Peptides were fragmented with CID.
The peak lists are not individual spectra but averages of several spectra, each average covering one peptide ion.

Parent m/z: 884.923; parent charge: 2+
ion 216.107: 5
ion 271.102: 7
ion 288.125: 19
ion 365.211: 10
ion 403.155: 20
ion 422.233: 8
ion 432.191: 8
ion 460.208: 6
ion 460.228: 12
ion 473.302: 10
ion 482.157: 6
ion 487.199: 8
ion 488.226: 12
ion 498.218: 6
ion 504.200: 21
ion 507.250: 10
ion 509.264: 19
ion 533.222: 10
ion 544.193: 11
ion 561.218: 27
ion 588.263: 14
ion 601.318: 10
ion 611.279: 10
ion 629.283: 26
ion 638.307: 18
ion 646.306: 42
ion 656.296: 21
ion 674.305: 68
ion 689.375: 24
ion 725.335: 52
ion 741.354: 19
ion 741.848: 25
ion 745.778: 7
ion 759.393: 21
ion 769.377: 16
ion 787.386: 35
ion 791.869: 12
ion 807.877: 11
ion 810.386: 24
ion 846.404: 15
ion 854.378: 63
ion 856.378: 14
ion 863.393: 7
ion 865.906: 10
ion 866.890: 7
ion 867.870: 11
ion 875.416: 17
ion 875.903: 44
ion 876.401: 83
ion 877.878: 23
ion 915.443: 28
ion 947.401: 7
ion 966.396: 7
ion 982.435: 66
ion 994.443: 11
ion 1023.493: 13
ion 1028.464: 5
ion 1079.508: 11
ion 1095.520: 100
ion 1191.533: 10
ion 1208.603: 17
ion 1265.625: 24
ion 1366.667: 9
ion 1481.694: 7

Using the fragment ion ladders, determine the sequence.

The precursor, m/z 884.923 with charge state 2+, has neutral mass 1767.831 Da.

y ions read from the C-terminal end; the starting point is water plus a proton (19.018):
y 365.211: +346.193 = residues left unassigned
y 422.233: +57.022 = G
y 509.264: +87.031 = S
y 638.307: +129.043 = E
y 725.335: +87.028 = S
y 854.378: +129.043 = E
y 982.435: +128.057 = Q
y 1095.520: +113.085 = L/I
y 1208.603: +113.083 = L/I
y 1265.625: +57.022 = G
y 1366.667: +101.042 = T
y 1481.694: +115.027 = D
From the last y ion to the whole peptide (MH+): 287.14 = a gap (could be M + R, or T + W, in either order)

b fragments, read from the N-terminus, starting with one proton (1.007):
b2 288.125: +287.118 = a gap (could be T + W, in either order)
b3 403.155: +115.030 = D
b4 504.200: +101.045 = T
b5 561.218: +57.018 = G
b6 674.305: +113.087 = L/I
b7 787.386: +113.081 = L/I
b8 915.443: +128.057 = Q

These singly charged ions give only part of the sequence: (287.118 Da)DTGLLQESESG(346.193 Da). Leu and Ile weigh the same, so both are written L.

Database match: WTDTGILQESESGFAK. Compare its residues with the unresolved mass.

287.118: WT, 287.127 by calculation
346.193: FAK, 346.200 by calculation
The whole peptide comes to 1767.832 Da, against 1767.831 measured.

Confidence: very high, 99%
Ions assigned:
y3+: 365.211
y4+: 422.233
y5+: 509.264
y6+: 638.307
y7+: 725.335
y8+: 854.378
y9+: 982.435
y10+: 1095.520
y11+: 1208.603
y12+: 1265.625
y13+: 1366.667
y14+: 1481.694
y14++: 741.354
y15++: 791.869
b2+: 288.125
b3+: 403.155
b4+: 504.200
b5+: 561.218
b6+: 674.305
b7+: 787.386
b8+: 915.443
b6-H2O+: 656.296
b7-H2O+: 769.377
a5+: 533.222
a6+: 646.306
a7+: 759.393
prec-H2O++: 875.903
prec-NH3++: 876.401
y14++ isotope: 741.848